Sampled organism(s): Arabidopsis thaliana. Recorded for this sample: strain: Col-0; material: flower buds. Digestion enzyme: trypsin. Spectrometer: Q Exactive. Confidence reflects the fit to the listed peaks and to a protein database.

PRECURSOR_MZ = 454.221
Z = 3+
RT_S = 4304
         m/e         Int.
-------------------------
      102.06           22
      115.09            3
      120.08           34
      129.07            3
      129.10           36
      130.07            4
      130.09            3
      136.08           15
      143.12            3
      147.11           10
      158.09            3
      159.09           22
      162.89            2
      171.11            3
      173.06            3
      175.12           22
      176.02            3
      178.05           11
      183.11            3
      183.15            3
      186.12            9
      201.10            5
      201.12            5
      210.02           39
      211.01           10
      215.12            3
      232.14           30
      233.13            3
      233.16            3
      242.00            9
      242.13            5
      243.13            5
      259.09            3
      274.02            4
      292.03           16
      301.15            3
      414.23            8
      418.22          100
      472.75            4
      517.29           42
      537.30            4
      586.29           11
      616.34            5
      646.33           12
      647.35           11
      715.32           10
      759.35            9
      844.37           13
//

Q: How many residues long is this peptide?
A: Residue count: 12.

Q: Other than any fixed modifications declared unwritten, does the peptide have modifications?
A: No, nothing to report.

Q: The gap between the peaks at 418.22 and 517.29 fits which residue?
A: Delta = 99.07; match: valine (V) (residue mass 99.07).

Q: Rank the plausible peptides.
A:
- GKDLGDEEVWGR | 0.99

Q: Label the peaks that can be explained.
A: [(102.06, "Imm-E"), (143.12, "int(LG-CO)"), (158.09, "y1-NH3"), (159.09, "Imm-W"), (171.11, "int(LG)"), (173.06, "int(GD)"), (175.12, "y1"), (186.12, "b2"), (201.10, "y3-NH3^2+"), (215.12, "y2-NH3"), (232.14, "y2"), (259.09, "int(EE)"), (301.15, "b3"), (414.23, "b4"), (418.22, "y3"), (517.29, "y4"), (586.29, "b6"), (646.33, "y5"), (715.32, "b7"), (844.37, "b8")]

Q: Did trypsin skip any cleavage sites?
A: Total missed: 1 (after K2).

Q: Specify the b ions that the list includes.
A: b2, b3, b4, b6, b7 and b8.